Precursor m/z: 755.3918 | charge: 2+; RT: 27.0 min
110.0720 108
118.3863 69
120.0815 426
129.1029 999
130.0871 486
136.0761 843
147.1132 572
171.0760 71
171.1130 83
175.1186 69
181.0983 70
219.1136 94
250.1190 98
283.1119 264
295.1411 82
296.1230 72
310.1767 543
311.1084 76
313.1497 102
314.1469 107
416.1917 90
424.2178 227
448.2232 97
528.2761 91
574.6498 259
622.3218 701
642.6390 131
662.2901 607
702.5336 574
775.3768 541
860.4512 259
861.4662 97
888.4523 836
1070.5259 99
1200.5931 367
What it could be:
1. FRNEDIIPTNYK - confident
PTMs: none
Calculated mass: 1508.7623 Da
Mass error: +4.4 ppm
Intensity explained: 72%
Cleavages seen: 6 of 11
Protein match: Peroxisomal membrane protein PMP34 (Slc25a17, O70579)
Species: Mus musculus
Observed mass: 1508.769 Da
Residues whose order the peaks leave open: F1-D5, P8-T9
Explained peaks: 120.08 -> immonium F; 129.10 -> y_1-H2O; 130.09 -> y_1-NH3; 136.08 -> immonium Y; 147.11 -> y_1; 295.14 -> internal PTN-H2O; 310.18 -> y_2; 313.15 -> internal PTN; 424.22 -> y_3; 622.32 -> y_5; 662.29 -> b_5; 775.38 -> b_6; 888.45 -> b_7; 1200.59 -> b_10

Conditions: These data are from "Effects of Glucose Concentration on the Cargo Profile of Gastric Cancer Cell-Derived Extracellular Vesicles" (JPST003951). Sample origin: Mus musculus. Recorded for this sample: strain: GAN-KP gastric cancer cells; material: extracellular vesicles from conditioned medium. Protein cleavage by trypsin. Tandem mass spectra were obtained on Q Exactive.